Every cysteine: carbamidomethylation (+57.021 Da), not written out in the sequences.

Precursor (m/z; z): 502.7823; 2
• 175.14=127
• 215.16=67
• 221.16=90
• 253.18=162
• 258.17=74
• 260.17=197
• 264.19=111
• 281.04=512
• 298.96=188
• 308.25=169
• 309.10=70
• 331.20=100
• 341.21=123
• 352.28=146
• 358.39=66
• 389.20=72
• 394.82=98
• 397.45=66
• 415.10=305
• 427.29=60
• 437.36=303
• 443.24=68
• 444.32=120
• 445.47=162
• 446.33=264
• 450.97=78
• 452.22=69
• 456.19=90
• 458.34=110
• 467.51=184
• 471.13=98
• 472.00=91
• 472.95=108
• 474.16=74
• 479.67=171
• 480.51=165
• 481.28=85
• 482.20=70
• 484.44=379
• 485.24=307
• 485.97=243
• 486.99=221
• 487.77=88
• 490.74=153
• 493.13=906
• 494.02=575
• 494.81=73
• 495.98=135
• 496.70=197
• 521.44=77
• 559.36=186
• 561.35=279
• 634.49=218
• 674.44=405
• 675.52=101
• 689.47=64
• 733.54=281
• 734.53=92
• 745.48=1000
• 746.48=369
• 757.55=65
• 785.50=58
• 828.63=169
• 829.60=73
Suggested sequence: MKAIDGTIR
Probability correct: 99%
Mass error: +1.6 ppm; Bond coverage: 7 of 8; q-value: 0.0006; Precursor neutral mass: 1003.550 Da; Residues the ladder does not order: T7-I8
Matched peaks:
y1 175.14
b2 260.17
y5^2 281.04
b3 331.20
y3 389.20
b4-17 427.29
y8^2 437.36
b4 444.32
y4 446.33
b5 559.36
y5 561.35
y6 674.44
y6 isotope 675.52
a7 689.47
y7 745.48
y7 isotope 746.48

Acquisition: Protein digestion was performed with trypsin. The spectra come from LTQ Orbitrap Elite, and fragmentation was by CID. The fragment scans are low resolution (about ±0.5 m/z).